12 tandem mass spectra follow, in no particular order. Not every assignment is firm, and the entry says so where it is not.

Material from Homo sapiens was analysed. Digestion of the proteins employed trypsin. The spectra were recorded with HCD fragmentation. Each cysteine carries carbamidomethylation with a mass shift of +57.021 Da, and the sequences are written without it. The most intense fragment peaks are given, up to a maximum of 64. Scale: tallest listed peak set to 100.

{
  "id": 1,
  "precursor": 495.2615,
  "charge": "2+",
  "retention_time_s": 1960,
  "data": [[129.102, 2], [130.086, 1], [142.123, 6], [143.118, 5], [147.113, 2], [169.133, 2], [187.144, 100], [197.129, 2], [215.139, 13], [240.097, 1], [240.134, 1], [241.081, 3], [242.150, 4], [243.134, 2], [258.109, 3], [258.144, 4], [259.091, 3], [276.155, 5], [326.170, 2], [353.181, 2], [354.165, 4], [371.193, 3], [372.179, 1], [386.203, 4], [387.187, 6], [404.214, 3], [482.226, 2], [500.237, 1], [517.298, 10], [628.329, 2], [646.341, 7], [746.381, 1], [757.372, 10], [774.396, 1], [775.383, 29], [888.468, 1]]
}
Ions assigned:
ion	m/z
y1	147.113
y2	276.155
y3	404.214
y4	517.298
y5	646.341
y6	775.383
y7	888.468
b2	215.139
y1-H2O	129.102
y1-NH3	130.086
y2-H2O	258.144
y3-H2O	386.203
y3-NH3	387.187
y5-H2O	628.329
y6-H2O	757.372
b2-H2O	197.129
b3-H2O	326.170
a2	187.144
internal EE-H2O	241.081
internal LQ	242.150
internal IE	243.134
internal QQ(+0.98)	258.109
internal EE	259.091
internal ELQ-H2O	353.181
internal IEE-H2O	354.165
internal ELQ	371.193
internal IEE	372.179
internal EELQ	500.237
Suggested sequence: TIEELQQ(+0.98)K (0.98)
Molecular formula: C42H72N10O17; Monoisotopic mass: 988.5077 Da; Bonds covered: 7 of 7; Residues whose order the peaks leave open: none

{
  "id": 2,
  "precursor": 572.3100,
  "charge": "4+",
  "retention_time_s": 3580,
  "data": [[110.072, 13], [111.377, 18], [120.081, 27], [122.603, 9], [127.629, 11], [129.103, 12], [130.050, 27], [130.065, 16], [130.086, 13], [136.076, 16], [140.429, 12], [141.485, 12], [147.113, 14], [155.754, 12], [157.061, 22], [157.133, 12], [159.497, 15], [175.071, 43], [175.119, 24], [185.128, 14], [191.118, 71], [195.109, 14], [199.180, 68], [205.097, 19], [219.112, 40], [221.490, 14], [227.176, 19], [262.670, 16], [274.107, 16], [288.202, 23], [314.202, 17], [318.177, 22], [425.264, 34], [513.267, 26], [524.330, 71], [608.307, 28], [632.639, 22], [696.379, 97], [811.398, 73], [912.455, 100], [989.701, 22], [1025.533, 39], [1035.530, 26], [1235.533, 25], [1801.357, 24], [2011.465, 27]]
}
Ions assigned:
ion	m/z
y1	175.119
y2	288.202
y3	425.264
y4	524.330
y4²⁺	262.670
y6	696.379
y7	811.398
y8	912.455
y9	1025.533
y9²⁺	513.267
a2	175.071
internal LA-CO	157.133
internal LA	185.128
internal LL-CO	199.180
internal LL	227.176
immonium H	110.072
Suggested sequence: DSSQVHPLAVLLLTDGDVHIR with an M+1 precursor (0.90)
Molecular formula: C100H165N29O32; Monoisotopic mass: 2284.2175 Da; Bonds covered: 8 of 20; Residues whose order the peaks leave open: D1-L12, G16-D17

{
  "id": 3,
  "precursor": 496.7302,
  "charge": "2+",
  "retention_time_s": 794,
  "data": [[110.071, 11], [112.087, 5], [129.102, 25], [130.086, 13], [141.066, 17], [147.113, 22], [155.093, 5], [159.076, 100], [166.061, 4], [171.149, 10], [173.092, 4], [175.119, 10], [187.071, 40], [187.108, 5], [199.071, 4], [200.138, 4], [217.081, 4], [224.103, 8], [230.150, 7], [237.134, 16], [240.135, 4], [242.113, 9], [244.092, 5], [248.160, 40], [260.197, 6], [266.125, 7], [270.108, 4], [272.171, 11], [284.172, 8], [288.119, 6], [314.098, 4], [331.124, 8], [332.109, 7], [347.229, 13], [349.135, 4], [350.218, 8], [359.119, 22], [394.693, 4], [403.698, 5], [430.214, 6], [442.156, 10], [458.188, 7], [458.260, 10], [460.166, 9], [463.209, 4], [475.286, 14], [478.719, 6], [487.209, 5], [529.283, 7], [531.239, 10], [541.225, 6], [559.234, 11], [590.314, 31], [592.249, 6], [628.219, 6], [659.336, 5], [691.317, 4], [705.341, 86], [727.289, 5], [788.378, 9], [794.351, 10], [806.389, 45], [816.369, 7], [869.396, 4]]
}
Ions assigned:
ion	m/z
y1	147.113
y2	248.160
y3	347.229
y4	475.286
y5	590.314
y6	705.341
y7	806.389
y7²⁺	403.698
b2	187.071
b3	288.119
y1-H2O	129.102
y1-NH3	130.086
y2-H2O	230.150
y4-NH3	458.260
y7-H2O	788.378
y7-H2O²⁺	394.693
y8-H2O²⁺	430.214
b3-H2O	270.108
b6-H2O	628.219
b7-H2O	727.289
a2	159.076
internal AT	173.092
internal TN(+0.98)-H2O	199.071
internal TN(+0.98)	217.081
internal DQ	244.092
internal TN(+0.98)D-H2O	314.098
internal TN(+0.98)D	332.109
internal N(+0.98)DQ	359.119
internal N(+0.98)DQV	458.188
internal TN(+0.98)DQ	460.166
Suggested sequence: DATN(+0.98)DQVTK (0.99)
Molecular formula: C39H65N11O19; Monoisotopic mass: 991.4458 Da; Bonds covered: 7 of 8; Residues whose order the peaks leave open: D1-A2

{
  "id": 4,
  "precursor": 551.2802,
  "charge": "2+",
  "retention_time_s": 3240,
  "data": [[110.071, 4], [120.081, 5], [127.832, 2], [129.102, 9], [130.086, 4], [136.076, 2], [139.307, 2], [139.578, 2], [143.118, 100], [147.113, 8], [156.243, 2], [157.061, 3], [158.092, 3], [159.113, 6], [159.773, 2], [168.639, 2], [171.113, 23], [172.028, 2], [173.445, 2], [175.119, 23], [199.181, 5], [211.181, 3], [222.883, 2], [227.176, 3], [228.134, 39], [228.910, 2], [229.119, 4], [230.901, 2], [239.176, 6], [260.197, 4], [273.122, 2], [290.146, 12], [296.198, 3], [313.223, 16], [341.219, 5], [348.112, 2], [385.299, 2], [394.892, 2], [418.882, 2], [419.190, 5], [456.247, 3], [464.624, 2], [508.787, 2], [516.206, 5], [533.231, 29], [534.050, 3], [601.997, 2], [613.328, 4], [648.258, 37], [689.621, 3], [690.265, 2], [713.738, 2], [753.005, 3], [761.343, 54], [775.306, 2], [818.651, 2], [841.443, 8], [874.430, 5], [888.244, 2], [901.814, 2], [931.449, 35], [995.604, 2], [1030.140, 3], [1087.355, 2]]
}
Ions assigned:
ion	m/z
y1	175.119
y2	290.146
y3	419.190
y4	533.231
y5	648.258
y6	761.343
y7	874.430
y8	931.449
b2	171.113
b3	228.134
b4	341.219
y1-NH3	158.092
y2-NH3	273.122
y4-NH3	516.206
a2	143.118
a4	313.223
internal LL-CO	199.181
internal LL	227.176
internal LD	229.119
internal LLDN	456.247
Suggested sequence: GLGLLDNEDR (0.99)
Molecular formula: C45H76N14O18; Monoisotopic mass: 1100.5462 Da; Bonds covered: 8 of 9; Residues whose order the peaks leave open: G1-L2

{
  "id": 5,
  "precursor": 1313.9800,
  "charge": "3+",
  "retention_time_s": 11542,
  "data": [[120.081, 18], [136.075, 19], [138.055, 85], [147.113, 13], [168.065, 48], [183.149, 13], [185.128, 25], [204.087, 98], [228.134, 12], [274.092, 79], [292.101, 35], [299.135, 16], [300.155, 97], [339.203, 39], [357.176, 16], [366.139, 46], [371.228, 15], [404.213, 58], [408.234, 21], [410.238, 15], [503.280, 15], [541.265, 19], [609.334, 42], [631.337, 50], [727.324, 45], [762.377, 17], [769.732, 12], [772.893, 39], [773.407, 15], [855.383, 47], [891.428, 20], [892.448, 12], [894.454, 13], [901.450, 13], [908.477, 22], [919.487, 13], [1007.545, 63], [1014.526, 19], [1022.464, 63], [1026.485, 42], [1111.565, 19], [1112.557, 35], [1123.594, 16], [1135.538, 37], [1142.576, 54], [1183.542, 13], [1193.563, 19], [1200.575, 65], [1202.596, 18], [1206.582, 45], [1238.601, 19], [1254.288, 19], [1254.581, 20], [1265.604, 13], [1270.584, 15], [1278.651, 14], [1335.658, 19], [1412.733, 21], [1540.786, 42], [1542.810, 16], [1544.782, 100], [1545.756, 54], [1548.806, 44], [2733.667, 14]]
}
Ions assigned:
ion	m/z
y1	147.113
y4	404.213
y5	503.280
y7	631.337
y8	762.377
y9	891.428
y10	1022.464
y11	1135.538
y12	1206.582
y15	1544.782
y15²⁺	772.893
y17²⁺	894.454
y23²⁺	1200.575
b2	185.128
b3	300.155
b9	908.477
b10	1007.545
b13	1412.733
b14	1540.786
internal GAV	228.134
internal LQP	339.203
internal VAAD	357.176
internal PLQA	410.238
internal PGQVQV	609.334
immonium Y	136.075
Suggested sequence: AIDVPGQVQVYELQPSN(+0.98)LEADQPLQAIMEMGAVAADK (0.45); alternatively AIDVPGQVQVYELQPSNLEADQ(+0.98)PLQAIMEMGAVAADK (0.40)
The site of the modification is ambiguous.

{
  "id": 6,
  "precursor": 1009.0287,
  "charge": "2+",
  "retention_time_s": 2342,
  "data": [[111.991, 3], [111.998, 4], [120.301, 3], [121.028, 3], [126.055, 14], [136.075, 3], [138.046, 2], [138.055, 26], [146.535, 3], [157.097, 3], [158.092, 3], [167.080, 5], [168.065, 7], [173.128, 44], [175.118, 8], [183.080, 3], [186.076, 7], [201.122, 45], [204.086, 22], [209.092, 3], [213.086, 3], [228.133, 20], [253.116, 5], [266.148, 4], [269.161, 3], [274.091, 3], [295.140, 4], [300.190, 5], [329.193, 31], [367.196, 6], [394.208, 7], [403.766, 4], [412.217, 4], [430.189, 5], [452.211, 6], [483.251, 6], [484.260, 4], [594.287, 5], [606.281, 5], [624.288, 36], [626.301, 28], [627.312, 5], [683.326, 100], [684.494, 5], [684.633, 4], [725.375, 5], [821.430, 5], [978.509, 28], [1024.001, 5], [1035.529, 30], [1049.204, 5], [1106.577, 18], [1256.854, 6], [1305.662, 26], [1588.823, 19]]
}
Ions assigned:
ion	m/z
y1	175.118
y3	329.193
y6	683.326
y9	978.509
y10	1035.529
y11	1106.577
y14	1305.662
y17	1588.823
b2	201.122
b3	300.190
y1-NH3	158.092
a2	173.128
internal VG	157.097
internal VGA	228.133
internal PSVGA	412.217
internal PSVGAA	483.251
Suggested sequence: TVVQ(+0.98)PSVGAAAGPVVPPCPGR (0.90); alternatively TVVQPSVGAAAGPVVPPCPGR with an M+1 precursor (0.05)
The extra dalton could be deamidation or an isotope peak.
Molecular formula: C88H145N25O27S; Monoisotopic mass: 2016.0462 Da; Bonds covered: 10 of 20; Residues whose order the peaks leave open: T1-V2, P5-V7, G8-A10, P13-V15, P16-C18, P19-G20

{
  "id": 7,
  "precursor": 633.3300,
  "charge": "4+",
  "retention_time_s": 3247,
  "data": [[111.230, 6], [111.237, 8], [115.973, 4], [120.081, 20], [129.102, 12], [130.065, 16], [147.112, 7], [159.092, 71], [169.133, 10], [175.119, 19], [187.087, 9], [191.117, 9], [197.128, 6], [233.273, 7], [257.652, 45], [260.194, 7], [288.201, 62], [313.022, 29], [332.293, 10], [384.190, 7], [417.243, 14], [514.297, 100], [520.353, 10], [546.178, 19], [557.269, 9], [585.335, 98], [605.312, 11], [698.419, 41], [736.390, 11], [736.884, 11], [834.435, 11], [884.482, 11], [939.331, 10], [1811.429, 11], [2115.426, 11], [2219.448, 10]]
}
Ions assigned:
ion	m/z
y1	175.119
y2	288.201
y3	417.243
y4	514.297
y4²⁺	257.652
y5	585.335
y6	698.419
internal PV-CO	169.133
internal PV	197.128
immonium F	120.081
immonium W	159.092
Suggested sequence: KIETFLN(+0.98)HYPVESSWIAPELR (0.80); alternatively KIETFLNHYPVESSWIAPELR with an M+1 precursor (0.10)
The extra dalton could be deamidation or an isotope peak.

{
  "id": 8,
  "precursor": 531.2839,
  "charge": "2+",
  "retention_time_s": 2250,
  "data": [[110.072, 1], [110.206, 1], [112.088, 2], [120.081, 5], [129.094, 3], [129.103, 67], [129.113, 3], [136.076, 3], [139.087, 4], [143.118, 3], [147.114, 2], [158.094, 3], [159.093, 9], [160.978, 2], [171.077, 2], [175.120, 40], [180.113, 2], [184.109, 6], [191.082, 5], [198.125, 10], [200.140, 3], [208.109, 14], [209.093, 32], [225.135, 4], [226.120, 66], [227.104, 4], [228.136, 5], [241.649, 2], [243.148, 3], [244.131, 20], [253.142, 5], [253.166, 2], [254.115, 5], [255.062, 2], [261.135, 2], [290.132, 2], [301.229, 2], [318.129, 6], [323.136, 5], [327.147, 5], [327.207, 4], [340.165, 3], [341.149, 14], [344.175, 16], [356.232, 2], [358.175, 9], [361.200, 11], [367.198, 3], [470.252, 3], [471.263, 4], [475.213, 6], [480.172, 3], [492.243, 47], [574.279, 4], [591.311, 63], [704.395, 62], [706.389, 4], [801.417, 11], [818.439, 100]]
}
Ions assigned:
ion	m/z
y1	175.120
y2	361.200
y3	492.243
y4	591.311
y5	704.395
y6	818.439
b2	244.131
b3	358.175
b4	471.263
y1-NH3	158.094
y2-NH3	344.175
y3-NH3	475.213
y4-NH3	574.279
y6-NH3	801.417
b2-H2O	226.120
b2-NH3	227.104
b3-H2O	340.165
b3-NH3	341.149
internal NL-CO	200.140
internal NL	228.136
internal KN	243.148
internal MW-CO	290.132
internal MW	318.129
internal NLV	327.207
internal KNL	356.232
immonium R-NH3	112.088
immonium R	129.113
immonium W	159.093
Suggested sequence: DKNLVMWR (0.99)
Molecular formula: C47H76N14O12S; Monoisotopic mass: 1060.5488 Da; Bonds covered: 6 of 7; Residues whose order the peaks leave open: D1-K2

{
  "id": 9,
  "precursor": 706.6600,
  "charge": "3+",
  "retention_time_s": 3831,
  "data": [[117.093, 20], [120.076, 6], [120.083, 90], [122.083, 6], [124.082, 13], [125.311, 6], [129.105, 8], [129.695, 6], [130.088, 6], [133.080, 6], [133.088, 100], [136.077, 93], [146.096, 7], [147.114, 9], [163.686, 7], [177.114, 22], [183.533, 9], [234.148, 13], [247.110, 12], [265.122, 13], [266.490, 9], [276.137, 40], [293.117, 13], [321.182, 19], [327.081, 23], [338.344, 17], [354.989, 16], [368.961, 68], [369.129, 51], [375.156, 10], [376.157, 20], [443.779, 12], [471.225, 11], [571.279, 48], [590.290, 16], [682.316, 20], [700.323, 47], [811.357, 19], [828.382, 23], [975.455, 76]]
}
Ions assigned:
ion	m/z
y1	147.114
y2	234.148
y3	321.182
y5	571.279
y6	700.323
y7	828.382
y8	975.455
b2	293.117
y1-H2O	129.105
y1-NH3	130.088
y6-H2O	682.316
y7-NH3	811.357
b3-H2O	376.157
b5-H2O	590.290
a2	265.122
internal FQ	276.137
internal TSAD	375.156
immonium F	120.083
immonium Y	136.077
Suggested sequence: EYTLTSADYVFQESYSSK (0.90)
Molecular formula: C95H136N20O35; Monoisotopic mass: 2116.9477 Da; Bonds covered: 8 of 17; Residues whose order the peaks leave open: E1-Y2, T3-V10, S14-Y15

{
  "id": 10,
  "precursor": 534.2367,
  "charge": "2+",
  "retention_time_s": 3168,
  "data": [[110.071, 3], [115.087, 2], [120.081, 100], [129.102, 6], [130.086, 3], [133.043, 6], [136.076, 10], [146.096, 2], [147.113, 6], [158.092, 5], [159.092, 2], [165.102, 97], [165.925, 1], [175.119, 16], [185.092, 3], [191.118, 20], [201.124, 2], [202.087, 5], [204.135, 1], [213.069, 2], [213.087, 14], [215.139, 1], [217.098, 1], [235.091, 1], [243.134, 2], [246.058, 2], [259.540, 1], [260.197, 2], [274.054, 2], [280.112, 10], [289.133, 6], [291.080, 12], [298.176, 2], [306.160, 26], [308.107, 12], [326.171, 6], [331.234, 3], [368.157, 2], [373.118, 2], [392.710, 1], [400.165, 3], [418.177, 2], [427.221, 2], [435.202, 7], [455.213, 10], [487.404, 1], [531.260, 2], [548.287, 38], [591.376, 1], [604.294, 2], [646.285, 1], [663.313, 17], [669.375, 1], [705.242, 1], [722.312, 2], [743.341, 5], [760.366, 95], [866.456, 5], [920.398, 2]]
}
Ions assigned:
ion	m/z
y1	175.119
y2	306.160
y3	435.202
y4	548.287
y5	663.313
y6	760.366
y7	920.398
b2	308.107
y1-NH3	158.092
y2-NH3	289.133
y3-NH3	418.177
y4-NH3	531.260
y5-NH3	646.285
y6-NH3	743.341
a2	280.112
internal PD-CO	185.092
internal PD	213.087
internal IE-CO	215.139
internal IE	243.134
internal PDI	326.171
internal CPD	373.118
internal PDIE	455.213
immonium F	120.081
immonium C(cam)	133.043
Suggested sequence: FCPDIEMR (0.99)
Molecular formula: C45H70N12O14S2; Monoisotopic mass: 1066.4576 Da; Bonds covered: 7 of 7; Residues whose order the peaks leave open: none

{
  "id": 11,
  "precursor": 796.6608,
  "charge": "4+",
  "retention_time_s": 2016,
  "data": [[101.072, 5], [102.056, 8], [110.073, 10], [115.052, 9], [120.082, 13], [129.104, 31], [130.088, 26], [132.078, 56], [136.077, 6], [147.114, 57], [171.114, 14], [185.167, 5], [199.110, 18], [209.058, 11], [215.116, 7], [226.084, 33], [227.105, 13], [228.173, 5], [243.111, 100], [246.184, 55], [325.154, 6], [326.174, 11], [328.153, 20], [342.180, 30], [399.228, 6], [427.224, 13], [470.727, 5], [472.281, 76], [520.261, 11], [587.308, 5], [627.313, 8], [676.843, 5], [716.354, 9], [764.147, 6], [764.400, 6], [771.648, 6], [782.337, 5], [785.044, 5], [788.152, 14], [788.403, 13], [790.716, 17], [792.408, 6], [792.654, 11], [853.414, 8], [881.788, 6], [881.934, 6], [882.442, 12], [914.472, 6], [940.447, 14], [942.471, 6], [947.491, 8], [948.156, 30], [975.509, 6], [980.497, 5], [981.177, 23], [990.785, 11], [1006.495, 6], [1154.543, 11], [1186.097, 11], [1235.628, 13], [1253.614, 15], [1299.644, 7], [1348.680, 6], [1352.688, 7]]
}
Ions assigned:
ion	m/z
y1	147.114
y24³⁺	947.491
b8	942.471
b10	1154.543
y1-H2O	129.104
y1-NH3	130.088
y7-NH3	788.403
b3-H2O	326.174
b23-H2O²⁺	1352.688
parent-NH3⁴⁺	792.408
immonium Q	101.072
immonium E	102.056
parent-NH3⁴⁺ M+1	792.654
Suggested sequence: LTELLEENPDTPEAPRWKQMLTEIDSK (0.30); alternatively EITELKVKEFEN(+0.98)IKLQLQENHEDEVK (0.10); alternatively EITELKVKEFENIKLQLQEN(+0.98)HEDEVK (0.10); alternatively EITELKVKEFENIKLQ(+0.98)LQENHEDEVK (0.05)

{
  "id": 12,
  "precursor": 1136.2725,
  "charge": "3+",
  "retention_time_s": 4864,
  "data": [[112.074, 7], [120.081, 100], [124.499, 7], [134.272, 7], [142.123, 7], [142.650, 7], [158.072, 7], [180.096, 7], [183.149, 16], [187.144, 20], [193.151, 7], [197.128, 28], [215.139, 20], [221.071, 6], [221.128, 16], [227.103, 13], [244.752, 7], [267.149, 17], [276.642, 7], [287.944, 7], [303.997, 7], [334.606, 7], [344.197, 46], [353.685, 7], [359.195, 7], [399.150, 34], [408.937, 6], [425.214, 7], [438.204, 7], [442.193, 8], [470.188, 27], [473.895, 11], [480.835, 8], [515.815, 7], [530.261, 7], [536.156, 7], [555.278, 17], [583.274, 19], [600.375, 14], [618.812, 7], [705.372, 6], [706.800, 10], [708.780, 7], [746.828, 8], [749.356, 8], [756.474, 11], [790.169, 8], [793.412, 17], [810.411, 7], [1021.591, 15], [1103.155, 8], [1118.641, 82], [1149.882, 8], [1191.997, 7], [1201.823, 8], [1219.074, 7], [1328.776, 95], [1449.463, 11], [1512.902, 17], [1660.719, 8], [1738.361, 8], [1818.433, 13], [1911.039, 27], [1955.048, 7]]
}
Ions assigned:
ion	m/z
y6	600.375
y7	756.474
y10	1021.591
y11	1118.641
y13	1328.776
y15	1512.902
y19	1911.039
b2	215.139
b2-H2O	197.128
b3-H2O	344.197
a2	187.144
internal PE	227.103
internal TSGL	359.195
internal PEGD	399.150
internal PEGDA	470.188
internal PEGDAL	583.274
immonium F	120.081
Suggested sequence: LTFFN(+0.98)STLNTSGLVPEGDALPIPGAHRPGVVTK (0.50); alternatively LTFFNSTLN(+0.98)TSGLVPEGDALPIPGAHRPGVVTK (0.35)
The site of the modification is ambiguous.